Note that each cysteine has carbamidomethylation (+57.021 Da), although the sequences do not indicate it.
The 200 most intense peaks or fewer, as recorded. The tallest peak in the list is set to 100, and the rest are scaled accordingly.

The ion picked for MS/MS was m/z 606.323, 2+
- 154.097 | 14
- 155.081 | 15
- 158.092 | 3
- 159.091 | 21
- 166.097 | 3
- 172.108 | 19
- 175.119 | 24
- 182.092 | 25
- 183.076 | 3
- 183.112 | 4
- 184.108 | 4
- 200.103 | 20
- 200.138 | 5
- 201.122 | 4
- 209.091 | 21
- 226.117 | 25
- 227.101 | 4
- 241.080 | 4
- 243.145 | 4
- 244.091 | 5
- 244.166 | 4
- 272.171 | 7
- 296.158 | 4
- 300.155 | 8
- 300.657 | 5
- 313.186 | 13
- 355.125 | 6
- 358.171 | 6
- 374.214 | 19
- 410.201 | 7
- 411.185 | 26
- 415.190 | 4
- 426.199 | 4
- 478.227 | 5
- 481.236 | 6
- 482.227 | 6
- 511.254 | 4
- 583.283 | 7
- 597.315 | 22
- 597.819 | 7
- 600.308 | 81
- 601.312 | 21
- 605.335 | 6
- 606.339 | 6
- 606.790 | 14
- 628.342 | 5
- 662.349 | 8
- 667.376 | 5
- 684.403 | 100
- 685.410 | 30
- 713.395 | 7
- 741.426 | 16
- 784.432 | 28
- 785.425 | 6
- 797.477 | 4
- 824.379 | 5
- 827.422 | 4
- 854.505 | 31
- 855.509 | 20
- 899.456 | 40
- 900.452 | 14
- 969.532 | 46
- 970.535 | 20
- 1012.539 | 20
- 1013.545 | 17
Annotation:
y1	175.119
y3	374.214
y5	600.308
y6	713.395
y7	784.432
y8	899.456
y9	1012.539
b2	200.103
b3	313.186
y1-NH3	158.092
y5-NH3	583.283
b2-H2O	182.092
b2-NH3	183.076
b3-NH3	296.158
b4-H2O	410.201
b4-NH3	411.185
b5-H2O	481.236
b5-NH3	482.227
a2	172.108
p-H2O++	597.315
int PE-H2O	209.091
int PE	227.101
int AID	300.155
int PEAQ	426.199
p-H2O++ M+1	597.819
y5 M+1	601.312
y8 M+1	900.452
y9 M+1	1013.545
Candidates:
* QAIDALPEAQR: 0.99
Modifications: none
Molecular formula: C51H86N16O18
Bond coverage: 7 of 10
From protein: Acyl-homoserine lactone acylase QuiP (quiP, Q9I4U2)
Residues: 587-597
Taxon: Pseudomonas aeruginosa
Precursor neutral mass: 1210.631 Da

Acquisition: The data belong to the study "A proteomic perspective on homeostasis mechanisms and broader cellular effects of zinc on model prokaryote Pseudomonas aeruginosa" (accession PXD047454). In terms of species, the sample is from Pseudomonas aeruginosa PAO1. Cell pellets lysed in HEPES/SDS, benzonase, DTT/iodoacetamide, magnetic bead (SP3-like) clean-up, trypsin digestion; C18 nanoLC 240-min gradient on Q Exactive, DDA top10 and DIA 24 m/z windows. Experimental condition: material: cells; medium: M9 minimal medium; time: 16 h (mid-log phase). Digest: trypsin. These spectra were measured on Q Exactive.